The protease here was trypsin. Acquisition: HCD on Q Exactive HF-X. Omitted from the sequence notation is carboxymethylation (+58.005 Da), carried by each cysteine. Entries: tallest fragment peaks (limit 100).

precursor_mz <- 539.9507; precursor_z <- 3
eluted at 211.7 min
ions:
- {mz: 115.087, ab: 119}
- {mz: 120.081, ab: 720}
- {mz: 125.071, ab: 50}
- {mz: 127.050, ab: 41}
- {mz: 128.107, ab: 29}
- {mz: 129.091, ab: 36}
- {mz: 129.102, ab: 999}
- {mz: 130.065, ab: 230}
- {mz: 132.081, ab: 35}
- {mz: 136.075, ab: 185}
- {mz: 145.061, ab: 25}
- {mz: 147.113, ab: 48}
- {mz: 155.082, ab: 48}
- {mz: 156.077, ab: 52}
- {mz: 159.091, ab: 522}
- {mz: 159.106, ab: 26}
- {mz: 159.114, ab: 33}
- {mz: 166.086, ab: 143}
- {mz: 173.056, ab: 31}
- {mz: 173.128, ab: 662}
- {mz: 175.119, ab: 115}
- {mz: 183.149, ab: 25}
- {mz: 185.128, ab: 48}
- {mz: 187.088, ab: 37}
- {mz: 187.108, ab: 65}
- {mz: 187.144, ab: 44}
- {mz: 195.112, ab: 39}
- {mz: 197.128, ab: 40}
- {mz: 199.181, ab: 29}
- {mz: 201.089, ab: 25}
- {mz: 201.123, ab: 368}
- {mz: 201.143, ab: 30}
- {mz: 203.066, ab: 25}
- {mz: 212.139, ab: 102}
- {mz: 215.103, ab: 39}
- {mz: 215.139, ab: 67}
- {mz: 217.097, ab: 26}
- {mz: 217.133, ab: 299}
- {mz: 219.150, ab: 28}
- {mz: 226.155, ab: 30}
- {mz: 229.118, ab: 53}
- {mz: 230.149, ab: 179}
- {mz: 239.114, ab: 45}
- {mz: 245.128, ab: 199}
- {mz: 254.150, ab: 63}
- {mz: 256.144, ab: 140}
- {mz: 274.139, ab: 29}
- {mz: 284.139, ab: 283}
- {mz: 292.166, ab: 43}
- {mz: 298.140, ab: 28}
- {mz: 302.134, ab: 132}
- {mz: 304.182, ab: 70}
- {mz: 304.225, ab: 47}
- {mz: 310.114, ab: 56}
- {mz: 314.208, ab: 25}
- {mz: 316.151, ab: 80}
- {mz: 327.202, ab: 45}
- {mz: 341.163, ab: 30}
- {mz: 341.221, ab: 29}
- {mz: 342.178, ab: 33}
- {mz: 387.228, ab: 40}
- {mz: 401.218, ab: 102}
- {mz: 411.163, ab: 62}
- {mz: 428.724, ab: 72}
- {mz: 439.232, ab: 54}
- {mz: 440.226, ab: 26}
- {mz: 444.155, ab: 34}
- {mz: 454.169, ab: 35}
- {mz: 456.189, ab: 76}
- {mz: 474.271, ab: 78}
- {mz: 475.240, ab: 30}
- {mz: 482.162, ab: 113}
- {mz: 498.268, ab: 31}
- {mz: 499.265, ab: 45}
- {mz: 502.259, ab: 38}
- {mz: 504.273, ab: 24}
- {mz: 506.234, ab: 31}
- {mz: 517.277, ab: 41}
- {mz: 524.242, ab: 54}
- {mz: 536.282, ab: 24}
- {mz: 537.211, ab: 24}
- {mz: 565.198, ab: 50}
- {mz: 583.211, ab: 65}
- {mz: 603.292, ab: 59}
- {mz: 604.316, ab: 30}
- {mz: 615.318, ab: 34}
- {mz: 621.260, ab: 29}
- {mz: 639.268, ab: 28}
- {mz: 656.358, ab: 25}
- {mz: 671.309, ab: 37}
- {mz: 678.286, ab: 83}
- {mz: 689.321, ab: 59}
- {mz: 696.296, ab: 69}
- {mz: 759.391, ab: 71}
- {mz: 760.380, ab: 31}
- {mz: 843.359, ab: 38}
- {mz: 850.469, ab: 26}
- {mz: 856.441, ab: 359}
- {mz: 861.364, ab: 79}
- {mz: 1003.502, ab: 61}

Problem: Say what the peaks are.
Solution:
  120.081 immonium F
  173.128 a2
  201.123 b2
  856.441 y7
  136.075 immonium Y
  302.134 internal SDV
  175.119 y1
  401.218 internal VFPG
  316.151 internal LSD
  428.724 y7^2+
  759.391 y6
  254.150 internal PGV
  1003.502 y8
  603.292 y4
  502.259 y8^2+
  475.240 y3
  298.140 internal LSD-H2O
  314.208 b3

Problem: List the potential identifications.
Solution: SLLSDVFPGVQYHR, probability 0.99

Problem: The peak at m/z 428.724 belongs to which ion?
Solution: m/z 428.724 corresponds to y7^2+, i.e. the last 7 residues (PGVQYHR), charge 2+.

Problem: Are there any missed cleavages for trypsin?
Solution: There are none.